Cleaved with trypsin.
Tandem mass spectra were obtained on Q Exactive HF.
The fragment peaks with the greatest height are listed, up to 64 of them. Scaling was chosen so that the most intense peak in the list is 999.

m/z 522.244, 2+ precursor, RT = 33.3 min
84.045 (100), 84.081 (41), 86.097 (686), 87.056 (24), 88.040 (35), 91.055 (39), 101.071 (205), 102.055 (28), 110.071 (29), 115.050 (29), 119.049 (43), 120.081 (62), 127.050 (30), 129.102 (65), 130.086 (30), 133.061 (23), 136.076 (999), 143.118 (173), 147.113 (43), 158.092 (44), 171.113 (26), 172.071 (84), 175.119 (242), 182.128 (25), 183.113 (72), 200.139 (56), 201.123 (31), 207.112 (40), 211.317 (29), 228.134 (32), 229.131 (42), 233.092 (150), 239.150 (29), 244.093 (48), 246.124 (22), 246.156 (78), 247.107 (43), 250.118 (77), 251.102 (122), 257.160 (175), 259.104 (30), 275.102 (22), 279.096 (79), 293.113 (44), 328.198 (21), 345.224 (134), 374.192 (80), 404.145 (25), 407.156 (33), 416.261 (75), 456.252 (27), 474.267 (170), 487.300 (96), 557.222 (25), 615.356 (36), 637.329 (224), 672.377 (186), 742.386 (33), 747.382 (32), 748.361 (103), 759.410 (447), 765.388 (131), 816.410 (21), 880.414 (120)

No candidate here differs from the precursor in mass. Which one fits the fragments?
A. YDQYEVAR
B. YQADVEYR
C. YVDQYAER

Pick A, YDQYEVAR. Matching b and y ions: 9 for A, 2 for B and 2 for C.

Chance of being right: 0.99
What each peak is: 175.119 [y1], 246.156 [y2], 345.224 [y3], 474.267 [y4], 637.329 [y5], 765.388 [y6], 880.414 [y7], 279.096 [b2], 407.156 [b3], 158.092 [y1-NH3], 229.131 [y2-NH3], 328.198 [y3-NH3], 456.252 [y4-H2O], 747.382 [y6-H2O], 748.361 [y6-NH3], 374.192 [y6-H2O++], 251.102 [a2], 143.118 [internal VA-CO], 171.113 [internal VA], 244.093 [internal DQ], 275.102 [internal YE-H2O], 293.113 [internal YE], 84.045 [immonium E-H2O], 88.040 [immonium D], 101.071 [immonium Q], 102.055 [immonium E], 136.076 [immonium Y]